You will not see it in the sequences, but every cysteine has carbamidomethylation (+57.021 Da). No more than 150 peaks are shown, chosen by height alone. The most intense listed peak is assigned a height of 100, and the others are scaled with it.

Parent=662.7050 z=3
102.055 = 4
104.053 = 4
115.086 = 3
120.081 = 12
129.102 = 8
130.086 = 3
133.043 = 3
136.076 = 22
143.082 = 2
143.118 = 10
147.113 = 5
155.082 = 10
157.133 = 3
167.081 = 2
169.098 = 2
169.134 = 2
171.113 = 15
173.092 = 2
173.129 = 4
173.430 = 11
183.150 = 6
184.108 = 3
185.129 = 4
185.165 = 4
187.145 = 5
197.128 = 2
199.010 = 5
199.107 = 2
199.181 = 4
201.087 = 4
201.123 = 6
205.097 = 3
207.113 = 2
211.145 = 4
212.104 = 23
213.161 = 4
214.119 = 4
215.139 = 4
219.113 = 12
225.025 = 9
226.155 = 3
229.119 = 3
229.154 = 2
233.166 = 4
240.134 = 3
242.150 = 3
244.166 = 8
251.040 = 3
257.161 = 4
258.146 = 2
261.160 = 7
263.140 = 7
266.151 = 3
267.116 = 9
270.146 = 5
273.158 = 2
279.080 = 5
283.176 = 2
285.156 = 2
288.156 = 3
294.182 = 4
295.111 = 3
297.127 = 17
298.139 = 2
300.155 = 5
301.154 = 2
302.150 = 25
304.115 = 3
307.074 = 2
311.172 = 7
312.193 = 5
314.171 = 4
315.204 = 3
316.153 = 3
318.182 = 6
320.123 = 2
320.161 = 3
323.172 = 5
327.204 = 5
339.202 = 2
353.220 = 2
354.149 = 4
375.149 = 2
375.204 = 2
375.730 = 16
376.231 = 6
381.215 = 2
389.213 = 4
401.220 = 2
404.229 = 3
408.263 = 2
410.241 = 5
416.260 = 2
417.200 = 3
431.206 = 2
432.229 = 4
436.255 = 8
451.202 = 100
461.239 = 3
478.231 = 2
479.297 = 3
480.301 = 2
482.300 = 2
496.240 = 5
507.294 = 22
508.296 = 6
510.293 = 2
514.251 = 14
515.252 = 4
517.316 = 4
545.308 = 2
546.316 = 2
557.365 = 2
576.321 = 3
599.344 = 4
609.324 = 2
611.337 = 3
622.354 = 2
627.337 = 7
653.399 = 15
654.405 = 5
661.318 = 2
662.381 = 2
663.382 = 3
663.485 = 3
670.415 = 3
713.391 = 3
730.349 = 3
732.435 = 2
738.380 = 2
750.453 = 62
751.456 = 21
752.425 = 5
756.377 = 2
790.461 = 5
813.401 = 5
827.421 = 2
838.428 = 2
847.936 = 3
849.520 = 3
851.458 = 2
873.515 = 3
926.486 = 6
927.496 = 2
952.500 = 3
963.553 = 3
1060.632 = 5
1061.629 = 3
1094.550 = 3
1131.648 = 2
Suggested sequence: VAEPLTSDLPNVPPQLAPK (0.99)
Formula: C90H148N22O28
Theoretical neutral mass: 1985.0833 Da
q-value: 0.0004
Measured neutral mass: 1985.093 Da
Order taken from the database: V1-A2, P4-L5, S7-D8, P10-N11, P14-L16
Annotation:
Imm-E 102.055
y1-H2O 129.102
y1-NH3 130.086
a2 143.118
y1 147.113
b2 171.113
y2-H2O 226.155
y2 244.166
VPP internal 294.182
AEP internal 298.139
b3 300.155
TSD internal 304.115
PNV internal 311.172
PLT internal 312.193
y3 315.204
SDL internal 316.153
PPQ internal 323.172
y6^2 327.204
PQL internal 339.202
y7^2 375.730
y7^2 iso1 376.231
PQLA internal 410.241
LTSD internal 417.200
PPQL internal 436.255
a5 482.300
PPQLA internal 507.294
PPQLA internal iso1 508.296
b5 510.293
PLTSD internal 514.251
PLTSD internal iso1 515.252
b6 611.337
PLTSDL internal 627.337
y6 653.399
y6 iso1 654.405
y7 750.453
y7 iso1 751.456
b8 813.401
y8 849.520
b9 926.486
b9 iso1 927.496

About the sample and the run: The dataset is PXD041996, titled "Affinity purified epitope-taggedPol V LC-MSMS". organism=Arabidopsis thaliana. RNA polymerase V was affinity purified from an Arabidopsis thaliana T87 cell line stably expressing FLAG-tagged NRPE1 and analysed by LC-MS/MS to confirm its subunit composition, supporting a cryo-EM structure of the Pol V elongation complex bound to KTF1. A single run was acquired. Conditions of this sample: strain: T87 cell line; material: cultured cells; genotype: stably expressing 3xFLAG-10xHis-NRPE1 and GFP; extract: anti-FLAG affinity purified Pol V complex; medium: JPL3 medium. Digested with trypsin. MS/MS on Q Exactive, fragmentation by HCD.